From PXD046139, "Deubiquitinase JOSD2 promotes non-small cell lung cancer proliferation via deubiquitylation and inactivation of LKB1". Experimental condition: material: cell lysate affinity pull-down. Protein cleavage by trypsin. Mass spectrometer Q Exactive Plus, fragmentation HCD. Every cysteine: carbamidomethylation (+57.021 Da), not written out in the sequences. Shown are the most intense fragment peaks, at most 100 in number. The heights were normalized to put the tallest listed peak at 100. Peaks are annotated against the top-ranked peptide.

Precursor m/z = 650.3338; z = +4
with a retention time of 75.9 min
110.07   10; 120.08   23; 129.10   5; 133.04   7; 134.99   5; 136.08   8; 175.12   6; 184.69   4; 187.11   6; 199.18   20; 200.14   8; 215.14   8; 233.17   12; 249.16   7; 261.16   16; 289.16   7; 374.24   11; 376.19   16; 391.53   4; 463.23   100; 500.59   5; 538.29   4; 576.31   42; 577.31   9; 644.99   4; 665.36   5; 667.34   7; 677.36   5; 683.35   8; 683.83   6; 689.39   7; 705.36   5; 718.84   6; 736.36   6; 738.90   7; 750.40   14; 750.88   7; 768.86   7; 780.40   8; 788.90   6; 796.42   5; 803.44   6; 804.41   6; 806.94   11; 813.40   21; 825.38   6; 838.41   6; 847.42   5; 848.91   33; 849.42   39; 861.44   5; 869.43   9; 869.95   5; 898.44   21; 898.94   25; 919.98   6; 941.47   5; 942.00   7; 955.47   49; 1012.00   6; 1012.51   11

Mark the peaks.
175.12 = y1, 289.16 = y2, 376.19 = y3, 463.23 = y4, 576.31 = y5, 689.39 = y6, 803.44 = y7, 261.16 = b2, 374.24 = b3, 683.35 = b12²⁺, 813.40 = b14²⁺, 848.91 = b15²⁺, 898.44 = b16²⁺, 955.47 = b17²⁺, 1012.00 = b18²⁺, 705.36 = y13-H2O²⁺, 577.31 = b10-H2O²⁺, 233.17 = a2, 110.07 = imm. H, 120.08 = imm. F, 849.42 = b15²⁺ 13C, 898.94 = b16²⁺ 13C, 1012.51 = b18²⁺ 13C

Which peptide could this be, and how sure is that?
- IFLLGHDIDFGHMEAVNLLSSNR	99%

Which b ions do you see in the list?
b2, b3, b12, b14, b15, b16, b17 and b18.

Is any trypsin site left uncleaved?
No, none.

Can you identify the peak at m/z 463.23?
m/z 463.23 = y4; the last 4 residues (SSNR), charge 1+.